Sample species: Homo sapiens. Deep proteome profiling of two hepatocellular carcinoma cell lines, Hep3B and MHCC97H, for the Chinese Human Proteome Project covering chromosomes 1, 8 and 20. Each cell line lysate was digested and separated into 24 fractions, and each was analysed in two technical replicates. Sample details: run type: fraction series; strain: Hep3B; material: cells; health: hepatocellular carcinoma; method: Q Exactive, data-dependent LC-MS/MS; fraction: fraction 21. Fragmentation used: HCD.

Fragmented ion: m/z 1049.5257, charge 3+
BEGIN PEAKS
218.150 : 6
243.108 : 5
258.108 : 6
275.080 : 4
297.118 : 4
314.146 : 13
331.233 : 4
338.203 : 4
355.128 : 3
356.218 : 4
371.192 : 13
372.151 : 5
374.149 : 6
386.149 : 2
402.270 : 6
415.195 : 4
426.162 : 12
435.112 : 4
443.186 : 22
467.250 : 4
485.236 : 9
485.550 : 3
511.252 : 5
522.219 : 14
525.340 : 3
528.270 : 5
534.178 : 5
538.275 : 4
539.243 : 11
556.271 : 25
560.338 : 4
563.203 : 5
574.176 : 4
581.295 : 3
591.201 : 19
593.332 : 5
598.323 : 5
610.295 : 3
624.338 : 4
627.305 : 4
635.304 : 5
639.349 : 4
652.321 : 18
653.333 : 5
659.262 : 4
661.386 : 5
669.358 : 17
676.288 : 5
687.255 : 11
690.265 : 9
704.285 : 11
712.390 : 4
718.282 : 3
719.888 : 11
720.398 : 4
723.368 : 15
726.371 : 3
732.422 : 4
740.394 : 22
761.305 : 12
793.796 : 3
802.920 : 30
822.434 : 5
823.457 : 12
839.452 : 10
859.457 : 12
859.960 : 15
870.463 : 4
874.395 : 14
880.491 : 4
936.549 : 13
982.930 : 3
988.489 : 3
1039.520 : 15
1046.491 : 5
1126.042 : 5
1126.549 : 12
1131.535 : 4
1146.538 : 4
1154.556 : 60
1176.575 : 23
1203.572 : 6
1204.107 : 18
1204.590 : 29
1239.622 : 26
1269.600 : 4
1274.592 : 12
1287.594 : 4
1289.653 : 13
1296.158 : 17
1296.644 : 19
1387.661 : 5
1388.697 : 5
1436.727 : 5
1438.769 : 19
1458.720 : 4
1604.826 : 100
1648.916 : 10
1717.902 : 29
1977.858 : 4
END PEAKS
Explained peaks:
218.150: y2
243.108: internal-NQ
258.108: internal-QE
275.080: internal-C[+57.0215]N
297.118: b3-NH3
314.146: b3
331.233: y3
356.218: internal-ELL
371.192: internal-QEL
372.151: internal-NQE
374.149: internal-C[+57.0215]NV
402.270: y4
415.195: a4
426.162: b4-NH3
435.112: internal-C[+57.0215]C[+57.0215]N
443.186: b4
485.236: internal-NQEL
511.252: y10-H2O^2+
534.178: internal-C[+57.0215]C[+57.0215]NV
539.243: b5-NH3
556.271: b5
560.338: y6
652.321: b6-NH3
661.386: y7
669.358: b6
723.368: b7-NH3
732.422: y8
740.394: b7
802.920: y15^2+
822.434: b8-NH3
839.452: b8
859.457: y16^2+
859.960: y16^2+ isotope
1039.520: y10
1126.042: y20^2+
1126.549: y20^2+ isotope
1154.556: y21^2+
1176.575: y11
1239.622: y23^2+
1289.653: y12
1296.158: y24^2+
1436.727: y13
1604.826: y15
1717.902: y16
Suggested sequence: ANQELLAVGC[+57.0215]C[+57.0215]NVLPAFLHC[+57.0215]FATSAALAK (0.98)
Mods: carbamidomethylation on C10, carbamidomethylation on C11 and carbamidomethylation on C20; Elemental formula: C138H220N38O40S3; Calculated mass: 3145.5511 Da; Intensity explained: 62%; Bond coverage: 19 of 28; Source protein: Sulfate anion transporter 1 (SLC26A1, Q9H2B4)